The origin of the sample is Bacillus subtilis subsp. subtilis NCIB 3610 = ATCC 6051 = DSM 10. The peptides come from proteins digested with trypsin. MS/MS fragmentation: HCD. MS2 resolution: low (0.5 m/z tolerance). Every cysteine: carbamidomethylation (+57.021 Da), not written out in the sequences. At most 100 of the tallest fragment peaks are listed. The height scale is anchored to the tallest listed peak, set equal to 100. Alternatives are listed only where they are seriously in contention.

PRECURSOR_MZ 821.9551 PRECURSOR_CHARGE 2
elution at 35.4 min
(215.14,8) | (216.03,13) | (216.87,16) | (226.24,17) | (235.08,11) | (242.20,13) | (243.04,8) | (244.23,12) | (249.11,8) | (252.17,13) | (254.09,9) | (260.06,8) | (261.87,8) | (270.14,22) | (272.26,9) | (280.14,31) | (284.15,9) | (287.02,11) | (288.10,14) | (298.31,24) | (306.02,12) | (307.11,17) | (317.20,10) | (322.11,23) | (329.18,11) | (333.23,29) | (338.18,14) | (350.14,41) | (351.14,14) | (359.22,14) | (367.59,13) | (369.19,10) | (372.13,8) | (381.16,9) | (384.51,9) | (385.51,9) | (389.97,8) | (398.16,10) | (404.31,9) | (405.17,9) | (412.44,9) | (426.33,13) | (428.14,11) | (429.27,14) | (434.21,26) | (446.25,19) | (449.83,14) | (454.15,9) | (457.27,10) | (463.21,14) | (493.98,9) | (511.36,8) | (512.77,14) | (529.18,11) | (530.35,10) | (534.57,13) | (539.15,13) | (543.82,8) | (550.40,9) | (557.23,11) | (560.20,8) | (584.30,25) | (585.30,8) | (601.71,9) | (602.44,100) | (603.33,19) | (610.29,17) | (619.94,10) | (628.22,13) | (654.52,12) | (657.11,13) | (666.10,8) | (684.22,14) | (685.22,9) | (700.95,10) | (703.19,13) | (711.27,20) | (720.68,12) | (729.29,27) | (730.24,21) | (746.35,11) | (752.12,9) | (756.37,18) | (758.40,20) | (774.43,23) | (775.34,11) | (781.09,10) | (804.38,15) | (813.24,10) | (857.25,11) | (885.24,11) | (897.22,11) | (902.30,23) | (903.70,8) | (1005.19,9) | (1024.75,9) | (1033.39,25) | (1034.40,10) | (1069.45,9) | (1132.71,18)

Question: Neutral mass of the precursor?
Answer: 1641.896 Da, where the mass equals 2 times (m/z − 1.00728).

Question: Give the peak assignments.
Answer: 333.23 is y2; 434.21 is y3; 602.44 is y5; 703.19 is y6; 774.43 is y7; 902.30 is y8; 1033.39 is y9; 1132.71 is y10; 511.36 is b5; 610.29 is b6; 603.33 is y5 13C; 775.34 is y7 13C; 1034.40 is y9 13C

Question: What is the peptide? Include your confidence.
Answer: AIKPTVMQATPATWK
Match confidence: 0.99

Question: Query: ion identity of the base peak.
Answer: m/z 602.44 is labelled y5, which refers to the last 5 residues (PATWK), charge 1+.

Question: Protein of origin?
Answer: Polyketide synthase PksJ (pksJ, P40806), residues 1388 to 1402.